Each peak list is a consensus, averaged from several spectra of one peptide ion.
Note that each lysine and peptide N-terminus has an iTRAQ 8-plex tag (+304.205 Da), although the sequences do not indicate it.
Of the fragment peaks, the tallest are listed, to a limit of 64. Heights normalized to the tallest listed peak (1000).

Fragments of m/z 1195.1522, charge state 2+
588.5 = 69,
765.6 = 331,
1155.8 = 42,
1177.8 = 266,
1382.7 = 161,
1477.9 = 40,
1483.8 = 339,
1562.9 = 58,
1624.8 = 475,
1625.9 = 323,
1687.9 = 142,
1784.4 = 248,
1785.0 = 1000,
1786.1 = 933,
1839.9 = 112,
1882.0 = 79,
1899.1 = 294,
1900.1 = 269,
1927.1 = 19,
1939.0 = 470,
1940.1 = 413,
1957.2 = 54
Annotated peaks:
y4+: 765.6
y11+: 1483.8
y13+ +GF: 1687.9
y14+ +P: 1785.0
y15+ +N: 1899.1
b11+: 1382.7
b13+ +IE: 1624.8
b15+ +SQ: 1839.9
b16+ +V: 1939.0
y15-NH3+: 1882.0
b3-NH3+: 588.5
b12-H2O+: 1477.9
b13+ isotope: 1625.9
y14+ isotope: 1786.1
y15+ isotope: 1900.1
b16+ isotope: 1940.1
Interpretation: SVNPGFGGQSFIESQVK
Probability: 0.99
Other contenders: none found
Elemental formula: C93[13C]14H169N27[15N]2O32; Backbone bonds with an ion: 8 of 16; From protein: Ribulose-5-phosphate-3-epimerase, chloroplastic (RPE, Q9SAU2); Residues: 195-211; Organism: Arabidopsis thaliana; Stretches of unproven order: S1-V2, G5-F6, G7-F11, I12-E13, S14-Q15

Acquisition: Sample source (organism): Arabidopsis thaliana. Acquired with CID fragmentation. MS2 resolution: low (0.5 m/z tolerance).